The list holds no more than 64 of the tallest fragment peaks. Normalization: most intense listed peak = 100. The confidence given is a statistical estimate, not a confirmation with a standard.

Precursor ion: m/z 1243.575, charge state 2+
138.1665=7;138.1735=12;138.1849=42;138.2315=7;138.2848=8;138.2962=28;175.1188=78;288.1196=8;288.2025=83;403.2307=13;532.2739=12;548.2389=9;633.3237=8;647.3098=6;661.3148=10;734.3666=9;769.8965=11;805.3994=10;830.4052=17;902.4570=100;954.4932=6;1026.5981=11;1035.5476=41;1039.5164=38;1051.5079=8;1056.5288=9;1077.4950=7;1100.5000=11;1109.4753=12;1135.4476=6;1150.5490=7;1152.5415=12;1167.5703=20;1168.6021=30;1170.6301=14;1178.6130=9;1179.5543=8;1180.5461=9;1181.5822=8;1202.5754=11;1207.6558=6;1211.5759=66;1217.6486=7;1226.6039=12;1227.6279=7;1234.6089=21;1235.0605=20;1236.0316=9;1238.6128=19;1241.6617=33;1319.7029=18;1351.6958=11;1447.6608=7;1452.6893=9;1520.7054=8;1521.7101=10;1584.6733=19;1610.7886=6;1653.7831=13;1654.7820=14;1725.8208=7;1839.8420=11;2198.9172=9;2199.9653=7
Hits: {"ASEIM(ox)VDDEELAQHPATTEDIR": "99%"}
Mods: oxidation on M5 | Molecular formula: C102H164N28O42S | Monoisotopic mass: 2485.1279 Da | Share of listed intensity explained: 51% | Backbone bonds with an ion: 15 of 21 | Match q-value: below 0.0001 | Source protein: pre-rRNA 2'-O-ribose RNA methyltransferase FTSJ3 (FTSJ3, Q8IY81)
Fragment ions:
m/z 175.1188: y1
m/z 288.1196: b3
m/z 288.2025: y2
m/z 403.2307: y3
m/z 532.2739: y4
m/z 548.2389: b5
m/z 633.3237: y5
m/z 647.3098: b6
m/z 734.3666: y6
m/z 805.3994: y7
m/z 902.4570: y8
m/z 1039.5164: y9
m/z 1135.4476: b10
m/z 1150.5490: y10-NH3
m/z 1167.5703: y10
m/z 1211.5759: precursor-CH4SO²⁺
m/z 1235.0605: precursor-NH3²⁺
m/z 1238.6128: y11
m/z 1351.6958: y12
m/z 1584.6733: b14
m/z 1839.8420: y16
m/z 2198.9172: b20

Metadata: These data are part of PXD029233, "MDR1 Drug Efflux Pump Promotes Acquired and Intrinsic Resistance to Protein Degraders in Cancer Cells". Organism(s): Homo sapiens. The sample: strain: SUM159; material: cancer cells; resistance: MZ1-resistant; extract: total proteome. Protease used: trypsin. Tandem mass spectra were obtained by HCD.